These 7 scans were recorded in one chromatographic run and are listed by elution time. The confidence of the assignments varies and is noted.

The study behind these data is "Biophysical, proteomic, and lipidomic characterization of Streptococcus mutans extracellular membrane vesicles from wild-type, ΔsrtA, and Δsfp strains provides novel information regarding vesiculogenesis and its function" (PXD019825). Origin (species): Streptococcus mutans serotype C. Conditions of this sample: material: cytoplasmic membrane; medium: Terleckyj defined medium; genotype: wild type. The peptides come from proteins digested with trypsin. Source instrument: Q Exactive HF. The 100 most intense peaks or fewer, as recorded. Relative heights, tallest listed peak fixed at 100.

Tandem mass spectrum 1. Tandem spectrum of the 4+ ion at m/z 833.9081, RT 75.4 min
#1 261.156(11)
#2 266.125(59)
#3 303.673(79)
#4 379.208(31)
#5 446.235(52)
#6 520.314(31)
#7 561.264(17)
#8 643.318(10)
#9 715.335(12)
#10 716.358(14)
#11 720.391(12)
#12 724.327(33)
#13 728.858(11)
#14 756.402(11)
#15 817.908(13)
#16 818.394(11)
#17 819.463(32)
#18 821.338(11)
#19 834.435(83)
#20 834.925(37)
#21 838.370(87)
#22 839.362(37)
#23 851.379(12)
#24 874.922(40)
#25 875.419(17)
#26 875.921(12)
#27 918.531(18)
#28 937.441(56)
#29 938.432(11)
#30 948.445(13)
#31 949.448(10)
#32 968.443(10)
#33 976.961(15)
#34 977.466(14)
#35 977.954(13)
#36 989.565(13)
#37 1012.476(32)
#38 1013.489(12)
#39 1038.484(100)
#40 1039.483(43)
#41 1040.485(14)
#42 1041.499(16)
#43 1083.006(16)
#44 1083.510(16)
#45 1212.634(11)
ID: AGHLTYIGNAEVGHDVNFGAGTITVNYDGQNK (90%)
Theoretical neutral mass: 3331.5858 Da | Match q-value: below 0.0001
Peak annotations: 261.156 y2, 446.235 y4, 561.264 y5, 724.327 y6, 838.370 y7, 937.441 y8, 1038.484 y9, 266.125 b3, 379.208 b4, 643.318 b6, 756.402 b7, 817.908 b16++, 874.922 b17++, 948.445 b18++, 976.961 b19++, 1012.476 b20++, 821.338 y7-NH3, 968.443 b19-NH3++, 1083.006 b22-NH3++, 875.419 b17++ M+1, 875.921 b17++ M+2, 977.466 b19++ M+1, 1039.483 y9 M+1, 1040.485 y9 M+2, 1083.510 b22-NH3++ M+1

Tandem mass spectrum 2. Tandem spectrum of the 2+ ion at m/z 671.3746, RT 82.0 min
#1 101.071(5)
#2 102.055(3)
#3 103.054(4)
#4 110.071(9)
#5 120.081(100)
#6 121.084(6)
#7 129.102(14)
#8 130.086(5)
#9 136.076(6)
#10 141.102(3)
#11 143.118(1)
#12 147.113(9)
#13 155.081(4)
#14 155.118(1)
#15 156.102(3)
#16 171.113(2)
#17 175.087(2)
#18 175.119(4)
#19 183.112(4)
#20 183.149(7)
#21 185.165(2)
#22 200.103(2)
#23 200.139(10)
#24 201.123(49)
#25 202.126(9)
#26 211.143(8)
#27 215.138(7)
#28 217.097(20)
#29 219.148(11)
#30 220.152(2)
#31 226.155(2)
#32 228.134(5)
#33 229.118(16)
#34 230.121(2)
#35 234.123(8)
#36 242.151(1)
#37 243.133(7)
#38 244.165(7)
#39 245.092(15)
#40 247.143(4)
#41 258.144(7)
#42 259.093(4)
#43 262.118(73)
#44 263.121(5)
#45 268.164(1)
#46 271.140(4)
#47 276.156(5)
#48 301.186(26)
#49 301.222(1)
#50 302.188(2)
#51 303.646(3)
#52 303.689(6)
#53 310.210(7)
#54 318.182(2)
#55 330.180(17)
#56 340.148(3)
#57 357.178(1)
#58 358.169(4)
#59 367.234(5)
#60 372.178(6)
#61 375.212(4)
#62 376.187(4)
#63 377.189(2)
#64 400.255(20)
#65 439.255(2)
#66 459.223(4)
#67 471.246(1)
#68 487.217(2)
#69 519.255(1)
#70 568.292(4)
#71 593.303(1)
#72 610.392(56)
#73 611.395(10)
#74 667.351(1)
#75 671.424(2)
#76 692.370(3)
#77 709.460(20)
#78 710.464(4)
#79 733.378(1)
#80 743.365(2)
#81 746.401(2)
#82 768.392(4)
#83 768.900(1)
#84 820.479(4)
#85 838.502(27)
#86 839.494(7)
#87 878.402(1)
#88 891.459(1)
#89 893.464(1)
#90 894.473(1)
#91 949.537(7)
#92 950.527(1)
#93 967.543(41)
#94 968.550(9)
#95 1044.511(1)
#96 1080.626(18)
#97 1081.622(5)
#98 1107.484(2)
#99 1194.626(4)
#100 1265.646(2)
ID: FNIEEVPIVGPK (99%)
Theoretical neutral mass: 1340.7340 Da | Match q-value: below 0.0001
Peak annotations: 147.113 y1, 244.165 y2, 301.186 y3, 400.255 y4, 610.392 y6, 709.460 y7, 838.502 y8, 967.543 y9, 1080.626 y10, 262.118 b2, 129.102 y1-H2O, 130.086 y1-NH3, 226.155 y2-H2O, 949.537 y9-H2O, 245.092 b2-NH3, 487.217 b4-NH3, 234.123 a2, 155.081 internal GP, 183.149 internal PI-CO, 200.139 internal NI-CO, 201.123 internal EV-CO, 211.143 internal PI, 215.138 internal IE-CO, 228.134 internal NI, 229.118 internal EV, 243.133 internal IE, 259.093 internal EE, 310.210 internal VPI, 357.178 internal NIE, 367.234 internal PIVG, 372.178 internal IEE, 439.255 internal EVPI, 471.246 internal IEEV, 102.055 immonium E, 120.081 immonium F, 121.084 immonium F M+1, 202.126 internal EV-CO M+1, 230.121 internal EV M+1, 263.121 b2 M+1, 302.188 y3 M+1, 611.395 y6 M+1, 710.464 y7 M+1, 968.550 y9 M+1, 1081.622 y10 M+1

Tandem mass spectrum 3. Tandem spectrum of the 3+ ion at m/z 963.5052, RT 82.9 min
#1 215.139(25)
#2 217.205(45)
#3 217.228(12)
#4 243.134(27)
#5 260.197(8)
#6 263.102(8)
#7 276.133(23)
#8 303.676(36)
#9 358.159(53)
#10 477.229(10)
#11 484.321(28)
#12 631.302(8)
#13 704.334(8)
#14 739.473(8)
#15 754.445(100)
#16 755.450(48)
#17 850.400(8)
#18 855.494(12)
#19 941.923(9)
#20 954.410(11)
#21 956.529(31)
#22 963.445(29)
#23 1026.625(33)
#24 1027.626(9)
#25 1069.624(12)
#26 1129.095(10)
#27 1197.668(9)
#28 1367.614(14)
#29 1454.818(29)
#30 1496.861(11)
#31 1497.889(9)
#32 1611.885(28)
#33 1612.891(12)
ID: LEDFQAQTATTADGIEKLTTPPSNVLK (90%)
Theoretical neutral mass: 2887.4815 Da | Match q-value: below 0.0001
Peak annotations: 260.197 y2, 754.445 y7, 855.494 y8, 956.529 y9, 1069.624 y10, 1496.861 y14, 1611.885 y15, 243.134 b2, 358.159 b3, 704.334 b6, 215.139 a2, 263.102 internal DF, 276.133 internal FQ, 755.450 y7 M+1, 1612.891 y15 M+1

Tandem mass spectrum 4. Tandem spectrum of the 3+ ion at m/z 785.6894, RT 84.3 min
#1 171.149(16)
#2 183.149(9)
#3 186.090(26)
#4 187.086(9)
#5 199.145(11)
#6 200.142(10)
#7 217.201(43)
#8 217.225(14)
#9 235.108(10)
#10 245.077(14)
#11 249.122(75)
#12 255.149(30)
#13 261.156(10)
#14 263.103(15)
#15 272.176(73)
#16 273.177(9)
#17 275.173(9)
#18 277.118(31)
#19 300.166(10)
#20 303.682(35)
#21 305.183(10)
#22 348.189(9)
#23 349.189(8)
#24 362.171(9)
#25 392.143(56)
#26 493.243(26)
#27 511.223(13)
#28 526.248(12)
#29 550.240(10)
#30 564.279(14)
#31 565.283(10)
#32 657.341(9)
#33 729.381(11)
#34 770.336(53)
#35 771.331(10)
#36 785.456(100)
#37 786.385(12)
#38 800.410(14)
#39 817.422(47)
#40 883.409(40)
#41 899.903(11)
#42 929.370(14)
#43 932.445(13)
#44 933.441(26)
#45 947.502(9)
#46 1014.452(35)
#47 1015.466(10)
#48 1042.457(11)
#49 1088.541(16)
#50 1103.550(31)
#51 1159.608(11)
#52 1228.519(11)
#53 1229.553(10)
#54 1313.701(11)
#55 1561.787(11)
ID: GDEVVTIGGM[+15.9949]YAVVDEVDNDNK (60%)
Peak annotations: 261.156 y2

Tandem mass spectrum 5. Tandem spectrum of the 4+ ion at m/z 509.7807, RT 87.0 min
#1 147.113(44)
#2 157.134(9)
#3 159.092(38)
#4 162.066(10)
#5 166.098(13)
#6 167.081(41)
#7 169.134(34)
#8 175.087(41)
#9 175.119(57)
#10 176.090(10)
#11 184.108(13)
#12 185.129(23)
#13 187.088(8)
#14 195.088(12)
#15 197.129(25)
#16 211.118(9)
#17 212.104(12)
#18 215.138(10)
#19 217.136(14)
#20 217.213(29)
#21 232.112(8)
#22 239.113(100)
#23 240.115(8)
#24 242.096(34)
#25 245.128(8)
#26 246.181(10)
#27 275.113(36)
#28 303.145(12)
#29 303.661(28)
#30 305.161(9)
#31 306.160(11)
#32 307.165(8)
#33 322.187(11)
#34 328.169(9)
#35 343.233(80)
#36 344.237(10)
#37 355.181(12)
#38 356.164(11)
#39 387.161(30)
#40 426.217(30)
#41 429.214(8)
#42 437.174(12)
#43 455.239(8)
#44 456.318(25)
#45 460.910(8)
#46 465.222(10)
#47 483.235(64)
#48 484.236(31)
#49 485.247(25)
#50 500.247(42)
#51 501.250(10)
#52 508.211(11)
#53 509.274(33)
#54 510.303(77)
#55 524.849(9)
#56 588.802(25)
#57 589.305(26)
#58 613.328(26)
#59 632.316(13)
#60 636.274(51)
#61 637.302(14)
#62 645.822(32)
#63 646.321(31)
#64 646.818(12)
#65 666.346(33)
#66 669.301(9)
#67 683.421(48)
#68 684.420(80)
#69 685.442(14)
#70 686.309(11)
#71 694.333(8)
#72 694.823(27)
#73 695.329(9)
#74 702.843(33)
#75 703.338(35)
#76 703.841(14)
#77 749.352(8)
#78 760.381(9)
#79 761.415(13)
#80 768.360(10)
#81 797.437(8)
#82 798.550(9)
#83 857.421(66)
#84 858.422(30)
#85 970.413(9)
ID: QMIAAGDWDHLLTKIPVK (90%)
Theoretical neutral mass: 2035.0925 Da | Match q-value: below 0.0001
Peak annotations: 147.113 y1, 246.181 y2, 343.233 y3, 456.318 y4, 798.550 y7, 524.849 y9++, 761.415 y13++, 242.096 b2-H2O, 355.181 b3-H2O, 356.164 b3-NH3, 426.217 b4-H2O, 669.301 b7-H2O, 970.413 b9-H2O, 232.112 a2, 159.092 immonium W, 344.237 y3 M+1

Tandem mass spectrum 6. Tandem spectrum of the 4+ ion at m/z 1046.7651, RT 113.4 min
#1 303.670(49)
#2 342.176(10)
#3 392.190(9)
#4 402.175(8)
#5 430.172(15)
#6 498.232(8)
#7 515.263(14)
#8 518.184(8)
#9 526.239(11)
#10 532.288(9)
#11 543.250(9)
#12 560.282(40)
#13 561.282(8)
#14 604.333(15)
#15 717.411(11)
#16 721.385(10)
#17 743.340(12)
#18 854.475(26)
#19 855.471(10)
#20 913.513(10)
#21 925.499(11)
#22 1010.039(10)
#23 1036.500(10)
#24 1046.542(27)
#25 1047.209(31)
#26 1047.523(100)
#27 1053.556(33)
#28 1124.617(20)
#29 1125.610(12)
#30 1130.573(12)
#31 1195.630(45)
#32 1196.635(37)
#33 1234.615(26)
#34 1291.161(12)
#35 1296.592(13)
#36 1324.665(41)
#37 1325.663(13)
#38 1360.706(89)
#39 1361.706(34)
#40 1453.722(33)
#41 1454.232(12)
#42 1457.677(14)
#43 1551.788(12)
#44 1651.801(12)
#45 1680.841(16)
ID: FANNLAEDYQLSLDDAKQEAGPIENLEAAQAHLSQLEK (90%)
Theoretical neutral mass: 4183.0346 Da | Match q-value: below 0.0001
Peak annotations: 604.333 y5, 717.411 y6, 854.475 y7, 925.499 y8, 1053.556 y9, 1124.617 y10, 1195.630 y11, 1324.665 y12, 1551.788 y14, 1680.841 y15, 1010.039 y19++, 560.282 b5, 430.172 b4-NH3, 543.250 b5-NH3, 743.340 b7-NH3, 532.288 a5, 342.176 internal NNL, 561.282 b5 M+1, 855.471 y7 M+1, 1196.635 y11 M+1, 1325.663 y12 M+1

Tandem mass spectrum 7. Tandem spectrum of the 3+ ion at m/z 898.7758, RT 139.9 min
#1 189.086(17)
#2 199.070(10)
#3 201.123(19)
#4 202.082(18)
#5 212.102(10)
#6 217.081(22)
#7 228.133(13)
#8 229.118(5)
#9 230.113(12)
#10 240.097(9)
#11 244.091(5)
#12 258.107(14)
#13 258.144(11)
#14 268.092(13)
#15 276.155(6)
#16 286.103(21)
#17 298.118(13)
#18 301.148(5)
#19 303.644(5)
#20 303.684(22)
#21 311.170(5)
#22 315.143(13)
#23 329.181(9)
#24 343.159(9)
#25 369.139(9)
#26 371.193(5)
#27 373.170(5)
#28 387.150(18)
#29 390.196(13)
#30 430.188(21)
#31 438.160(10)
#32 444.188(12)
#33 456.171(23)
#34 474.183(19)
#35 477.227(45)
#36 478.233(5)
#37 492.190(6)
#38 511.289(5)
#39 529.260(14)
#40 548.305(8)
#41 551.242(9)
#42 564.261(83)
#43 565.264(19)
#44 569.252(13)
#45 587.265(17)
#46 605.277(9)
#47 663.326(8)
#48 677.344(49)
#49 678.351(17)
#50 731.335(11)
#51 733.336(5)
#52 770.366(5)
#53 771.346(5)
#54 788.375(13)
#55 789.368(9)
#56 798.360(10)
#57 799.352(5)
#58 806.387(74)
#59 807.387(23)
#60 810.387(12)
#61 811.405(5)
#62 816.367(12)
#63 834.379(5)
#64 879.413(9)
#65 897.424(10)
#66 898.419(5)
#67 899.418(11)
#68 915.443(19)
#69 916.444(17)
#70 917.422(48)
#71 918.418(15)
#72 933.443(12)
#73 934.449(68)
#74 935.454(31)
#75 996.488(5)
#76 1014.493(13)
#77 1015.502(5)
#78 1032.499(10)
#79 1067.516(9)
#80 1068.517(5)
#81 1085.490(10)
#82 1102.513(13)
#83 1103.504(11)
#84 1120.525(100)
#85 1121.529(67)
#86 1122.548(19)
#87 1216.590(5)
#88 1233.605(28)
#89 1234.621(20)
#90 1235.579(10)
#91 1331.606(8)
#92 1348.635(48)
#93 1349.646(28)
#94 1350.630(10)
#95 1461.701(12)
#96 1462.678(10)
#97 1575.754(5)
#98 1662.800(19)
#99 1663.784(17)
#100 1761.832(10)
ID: DTSTSIQTVVSNLDIWQELSSNEK (99%)
Theoretical neutral mass: 2693.3032 Da | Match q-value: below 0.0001
Peak annotations: 276.155 y2, 390.196 y3, 477.227 y4, 564.261 y5, 677.344 y6, 806.387 y7, 934.449 y8, 1120.525 y9, 1348.635 y11, 1575.754 y13, 788.375 y13++, 1662.800 y14, 217.081 b2, 492.190 b5, 605.277 b6, 733.336 b7, 834.379 b8, 933.443 b9, 1233.605 b12, 1461.701 b14, 258.144 y2-H2O, 373.170 y3-NH3, 230.113 y4-H2O++, 789.368 y7-NH3, 917.422 y8-NH3, 1216.590 y10-NH3, 1331.606 y11-NH3, 199.070 b2-H2O, 286.103 b3-H2O, 387.150 b4-H2O, 474.183 b5-H2O, 587.265 b6-H2O, 816.367 b8-H2O, 915.443 b9-H2O, 1014.493 b10-H2O, 1102.513 b11-NH3, 189.086 a2, 201.123 internal SI, 202.082 internal SN, 228.133 internal NL, 229.118 internal LD, 240.097 internal QE-H2O, 244.091 internal NE, 258.107 internal QE, 301.148 internal VSN, 311.170 internal SIQ-H2O, 315.143 internal WQ, 329.181 internal SIQ, 343.159 internal NLD, 371.193 internal QEL, 444.188 internal WQE, 478.233 y4 M+1, 565.264 y5 M+1, 678.351 y6 M+1, 807.387 y7 M+1, 916.444 b9-H2O M+1, 918.418 y8-NH3 M+1, 935.454 y8 M+1, 1015.502 b10-H2O M+1, 1121.529 y9 M+1, 1349.646 y11 M+1